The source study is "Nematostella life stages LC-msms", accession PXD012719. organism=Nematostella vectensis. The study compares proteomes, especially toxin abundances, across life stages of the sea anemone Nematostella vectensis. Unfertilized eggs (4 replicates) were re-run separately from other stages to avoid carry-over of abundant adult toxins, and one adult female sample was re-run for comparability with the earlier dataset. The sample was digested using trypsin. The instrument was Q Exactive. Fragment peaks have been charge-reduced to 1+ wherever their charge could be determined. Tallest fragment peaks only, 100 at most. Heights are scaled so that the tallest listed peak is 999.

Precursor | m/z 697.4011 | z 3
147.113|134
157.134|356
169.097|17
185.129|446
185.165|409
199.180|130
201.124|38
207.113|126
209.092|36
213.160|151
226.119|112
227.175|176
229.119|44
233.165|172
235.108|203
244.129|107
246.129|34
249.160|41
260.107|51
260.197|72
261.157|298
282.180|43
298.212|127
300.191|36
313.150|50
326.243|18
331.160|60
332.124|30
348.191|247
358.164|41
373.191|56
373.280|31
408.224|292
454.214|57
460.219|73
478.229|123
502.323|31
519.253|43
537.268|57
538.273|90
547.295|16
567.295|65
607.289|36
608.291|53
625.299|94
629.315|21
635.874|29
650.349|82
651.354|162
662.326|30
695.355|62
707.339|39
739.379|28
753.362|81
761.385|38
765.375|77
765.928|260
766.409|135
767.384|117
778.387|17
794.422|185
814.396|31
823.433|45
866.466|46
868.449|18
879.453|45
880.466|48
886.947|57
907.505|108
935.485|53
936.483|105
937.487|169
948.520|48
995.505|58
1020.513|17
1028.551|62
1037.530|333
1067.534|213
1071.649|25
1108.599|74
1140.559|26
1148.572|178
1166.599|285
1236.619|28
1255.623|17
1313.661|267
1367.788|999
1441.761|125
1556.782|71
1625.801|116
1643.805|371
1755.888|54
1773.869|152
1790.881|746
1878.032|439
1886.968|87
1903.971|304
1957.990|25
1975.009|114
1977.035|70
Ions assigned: 147.11 (y1), 185.17 (a2), 213.16 (b2), 260.20 (y2), 282.18 (b3-18), 300.19 (b3), 348.19 (int. SFL), 373.28 (y3), 460.22 (int. YPAQ), 502.32 (y4), 635.87 (y11^2), 765.93 (y13^2), 1071.65 (y9), 1367.79 (y12), 1878.03 (y16)
Assignment: LVSFLYPAQNKDLVEILK
Match confidence: very strong
Modifications: none; Theoretical neutral mass: 2089.1823 Da; Precursor mass error: -0.4 ppm; Share of listed intensity explained: 24%; Measured neutral mass: 2089.181 Da; Stretches of unproven order: L1-V2, F4-L5, A8-Q9, N10-V14